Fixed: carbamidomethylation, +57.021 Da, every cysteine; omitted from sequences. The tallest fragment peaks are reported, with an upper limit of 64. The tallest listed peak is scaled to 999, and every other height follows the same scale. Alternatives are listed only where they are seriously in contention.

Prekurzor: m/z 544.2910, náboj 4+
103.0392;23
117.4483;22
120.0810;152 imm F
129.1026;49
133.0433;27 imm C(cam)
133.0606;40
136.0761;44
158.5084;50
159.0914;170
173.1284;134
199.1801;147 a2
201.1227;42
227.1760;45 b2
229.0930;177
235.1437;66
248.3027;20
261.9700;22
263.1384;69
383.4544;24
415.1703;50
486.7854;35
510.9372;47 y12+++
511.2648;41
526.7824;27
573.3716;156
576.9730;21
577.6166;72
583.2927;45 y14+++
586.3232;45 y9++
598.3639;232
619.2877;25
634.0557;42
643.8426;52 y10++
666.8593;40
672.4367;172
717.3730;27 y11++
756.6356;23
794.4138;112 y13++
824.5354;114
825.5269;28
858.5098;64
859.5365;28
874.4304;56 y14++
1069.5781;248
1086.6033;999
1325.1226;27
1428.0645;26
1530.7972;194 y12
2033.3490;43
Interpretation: LLSLCGPFDDNIKQLERR [0.90]
Formula: C94H156N28O29S; Precursor mass error: +1.6 ppm; Matched intensity: 22%; Bonds covered: 7 of 17; Order taken from the database: S3-L4, D10-R18

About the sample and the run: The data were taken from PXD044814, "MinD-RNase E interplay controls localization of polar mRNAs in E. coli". Taxonomy: Escherichia coli. The proteins had been digested by trypsin. Which instrument? Q Exactive Plus. Where isotope peaks gave a fragment's charge, it was converted to its singly charged m/z.